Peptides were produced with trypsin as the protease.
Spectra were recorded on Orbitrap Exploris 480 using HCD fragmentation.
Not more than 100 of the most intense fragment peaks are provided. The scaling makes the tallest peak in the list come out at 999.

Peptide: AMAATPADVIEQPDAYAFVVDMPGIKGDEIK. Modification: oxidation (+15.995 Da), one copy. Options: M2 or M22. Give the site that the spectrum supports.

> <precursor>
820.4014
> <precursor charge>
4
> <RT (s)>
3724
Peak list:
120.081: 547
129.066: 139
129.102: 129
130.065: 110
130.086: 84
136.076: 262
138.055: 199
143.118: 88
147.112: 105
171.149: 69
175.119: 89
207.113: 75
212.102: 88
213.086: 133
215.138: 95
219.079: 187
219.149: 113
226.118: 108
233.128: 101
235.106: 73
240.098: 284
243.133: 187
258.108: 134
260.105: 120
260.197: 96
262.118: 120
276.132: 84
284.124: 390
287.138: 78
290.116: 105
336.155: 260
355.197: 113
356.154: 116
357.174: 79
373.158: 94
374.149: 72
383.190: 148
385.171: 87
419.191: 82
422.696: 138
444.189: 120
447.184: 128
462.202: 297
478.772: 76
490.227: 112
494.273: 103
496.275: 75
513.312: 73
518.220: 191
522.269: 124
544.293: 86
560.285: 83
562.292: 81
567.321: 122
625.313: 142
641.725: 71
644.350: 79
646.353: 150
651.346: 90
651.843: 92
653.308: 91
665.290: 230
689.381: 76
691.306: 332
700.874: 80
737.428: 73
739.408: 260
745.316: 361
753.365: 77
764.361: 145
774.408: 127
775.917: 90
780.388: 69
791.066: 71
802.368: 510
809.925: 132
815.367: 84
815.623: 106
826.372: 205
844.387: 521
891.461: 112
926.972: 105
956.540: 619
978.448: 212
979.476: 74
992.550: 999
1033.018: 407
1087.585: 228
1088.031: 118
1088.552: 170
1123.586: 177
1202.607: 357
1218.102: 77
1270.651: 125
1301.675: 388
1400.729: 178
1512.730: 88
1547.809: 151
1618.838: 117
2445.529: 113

It sits on M2: AM[Oxidation]AATPADVIEQPDAYAFVVDMPGIKGDEIK. Modification at M2 explains b9 at 844.387, y19²⁺ at 1033.018 and y12 at 1301.675; modification at M22 does not.

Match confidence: confident, 99%
Peak identities: immonium F = 120.081 | y1-H2O = 129.102 | y1-NH3 = 130.086 | immonium Y = 136.076 | y1 = 147.112 | int(AY-CO) = 207.113 | int(PD) = 213.086 | int(IE-CO) = 215.138 | b2 = 219.079 | b3-CH4SO = 226.118 | int(AY) = 235.106 | int(EQ-H2O) = 240.098 | int(IE) = 243.133 | int(EQ) = 258.108 | y2 = 260.197 | a3 = 262.118 | int(PAD) = 284.124 | b3 = 290.116 | int(PADV) = 383.190 | int(TPAD) = 385.171 | b5-H2O = 444.189 | int(PDAY) = 447.184 | b5 = 462.202 | y9²⁺ = 478.772 | int(PADVI) = 496.275 | int(PDAYA) = 518.220 | y10²⁺ = 544.293 | int(PADVIE) = 625.313 | y12²⁺ = 651.346 | y12²⁺ iso1 = 651.843 | int(PDAYAF) = 665.290 | y6 = 689.381 | y13²⁺ = 700.874 | b8 = 745.316 | y14²⁺ = 774.408 | b9-CH4SO = 780.388 | y15²⁺ = 809.925 | b9-H2O = 826.372 | b9 = 844.387 | y16²⁺ = 891.461 | y17²⁺ = 926.972 | y9 = 956.540 | y19²⁺ = 1033.018 | y10 = 1087.585 | y20-H2O²⁺ = 1088.031 | y11 = 1202.607 | y22²⁺ = 1218.102 | y12 = 1301.675 | y13 = 1400.729 | y14 = 1547.809 | y15 = 1618.838